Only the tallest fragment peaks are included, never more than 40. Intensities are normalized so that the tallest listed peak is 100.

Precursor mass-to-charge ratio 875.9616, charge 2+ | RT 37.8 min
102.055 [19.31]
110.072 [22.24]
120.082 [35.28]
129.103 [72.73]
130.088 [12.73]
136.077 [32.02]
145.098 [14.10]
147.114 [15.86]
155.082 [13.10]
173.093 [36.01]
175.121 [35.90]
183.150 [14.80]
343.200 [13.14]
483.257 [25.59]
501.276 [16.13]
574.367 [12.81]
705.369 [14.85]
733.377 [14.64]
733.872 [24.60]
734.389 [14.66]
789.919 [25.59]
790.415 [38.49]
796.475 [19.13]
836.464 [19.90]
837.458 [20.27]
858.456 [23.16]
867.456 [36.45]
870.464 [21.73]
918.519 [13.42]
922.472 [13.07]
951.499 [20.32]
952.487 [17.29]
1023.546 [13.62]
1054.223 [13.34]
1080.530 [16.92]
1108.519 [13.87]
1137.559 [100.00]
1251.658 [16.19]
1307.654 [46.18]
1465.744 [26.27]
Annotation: y1 at 175.121, y5 at 574.367, y7 at 836.464, y8 at 951.499, y9 at 1080.530, y10 at 1137.559, y12 at 1307.654, y14 at 1465.744, y14^2 at 733.377, y15^2 at 789.919, b2 at 173.093, b4 at 343.200, b6 at 501.276, b2-H2O at 155.082, b6-H2O at 483.257, a2 at 145.098, precursor-NH3^2 at 867.456, imm E at 102.055, imm F at 120.082, y14^2 isotope at 733.872, y15^2 isotope at 790.415
Match: TALGTGIGEDFDISKAR
Certainty: 0.45
Close rivals: TALGTGIGEDFDLSKAR 0.45
The I/L forms fit the peaks equally well.

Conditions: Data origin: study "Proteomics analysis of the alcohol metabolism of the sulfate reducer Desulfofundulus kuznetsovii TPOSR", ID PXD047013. Species: Desulfofundulus sp. TPOSR. Peptides were produced with trypsin as the protease. The spectra come from Orbitrap Exploris 480, and fragmentation was by HCD.